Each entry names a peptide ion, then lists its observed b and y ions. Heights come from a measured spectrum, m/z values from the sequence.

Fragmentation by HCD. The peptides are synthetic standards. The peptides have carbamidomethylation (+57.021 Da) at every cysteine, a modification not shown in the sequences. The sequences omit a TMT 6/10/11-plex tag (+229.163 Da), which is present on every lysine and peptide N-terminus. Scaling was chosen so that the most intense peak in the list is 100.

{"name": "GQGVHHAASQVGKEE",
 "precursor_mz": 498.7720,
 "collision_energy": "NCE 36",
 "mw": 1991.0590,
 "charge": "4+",
 "peaks": [[148.060, 14, "y1+"], [277.103, 3, "y2+"], [329.849, 10, "b8+++"], [354.703, 6, "b5++"], [358.860, 12, "b9+++"], [395.729, 6, "y5++"], [401.546, 6, "b10+++"], [423.233, 54, "b6++"], [458.751, 75, "b7++"], [459.758, 7, "y6++"], [472.272, 6, "b3+"], [537.786, 42, "b9++"], [538.793, 6, "y8++"], [571.340, 13, "b4+"], [572.662, 24, "b13+++"], [601.815, 55, "b10++"], [615.676, 5, "b14+++"], [634.361, 18, "y3+"], [651.349, 4, "b11++"], [691.382, 100, "y4+"], [708.399, 48, "b5+"], [790.451, 18, "y5+"], [845.458, 4, "b6+"]]}

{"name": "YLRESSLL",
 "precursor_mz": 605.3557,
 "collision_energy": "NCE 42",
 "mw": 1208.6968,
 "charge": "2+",
 "peaks": [[132.102, 45, "y1+"], [245.186, 31, "y2+"], [332.218, 15, "y3+"], [393.234, 99, "b1+"], [396.234, 20, "b4++"], [439.750, 23, "b5++"], [483.266, 60, "b6++"], [506.318, 100, "b2+"], [539.808, 43, "b7++"], [704.394, 16, "y6+"], [817.478, 30, "y7+"], [965.525, 15, "b6+"]]}

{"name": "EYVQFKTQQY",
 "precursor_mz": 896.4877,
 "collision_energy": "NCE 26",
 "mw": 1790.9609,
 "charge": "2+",
 "peaks": [[310.140, 1, "y2+"], [359.213, 1, "b1+"], [522.276, 1, "b2+"], [621.345, 1, "b3+"], [627.368, 1, "b6++"], [677.892, 1, "b7++"], [741.922, 2, "b8++"], [749.403, 1, "b4+"], [805.951, 3, "b9++"], [896.472, 100, "b5+"], [1043.572, 1, "y6+"], [1171.631, 1, "y7+"], [1253.729, 1, "b6+"], [1270.699, 1, "y8+"], [1354.777, 1, "b7+"], [1433.763, 1, "y9+"]]}

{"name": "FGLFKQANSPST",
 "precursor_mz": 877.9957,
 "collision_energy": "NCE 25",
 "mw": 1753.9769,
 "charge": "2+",
 "peaks": [[207.098, 1, "y2+"], [304.150, 21, "y3+"], [377.239, 14, "b1+"], [391.182, 8, "y4+"], [434.260, 4, "b2+"], [505.225, 2, "y5+"], [547.344, 9, "b3+"], [576.262, 1, "y6+"], [590.368, 11, "b6++"], [625.887, 15, "b7++"], [682.908, 35, "b8++"], [694.413, 5, "b4+"], [704.321, 2, "y7+"], [726.424, 100, "b9++"], [774.951, 2, "b10++"], [818.467, 28, "b11++"], [1051.670, 2, "b5+"], [1061.579, 2, "y8+"], [1179.729, 1, "b6+"], [1208.647, 2, "y9+"], [1250.766, 2, "b7+"], [1364.809, 1, "b8+"]]}

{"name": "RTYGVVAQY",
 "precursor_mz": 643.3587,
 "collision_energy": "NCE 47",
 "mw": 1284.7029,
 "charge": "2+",
 "peaks": [[182.081, 41, "y1+"], [354.206, 67, "b4++"], [386.271, 25, "b1+"], [403.740, 41, "b5++"], [453.274, 20, "b6++"], [487.319, 3, "b2+"], [488.793, 3, "b7++"], [650.382, 11, "b3+"], [707.404, 100, "b4+"], [806.472, 75, "b5+"], [905.541, 27, "b6+"], [976.578, 8, "b7+"]]}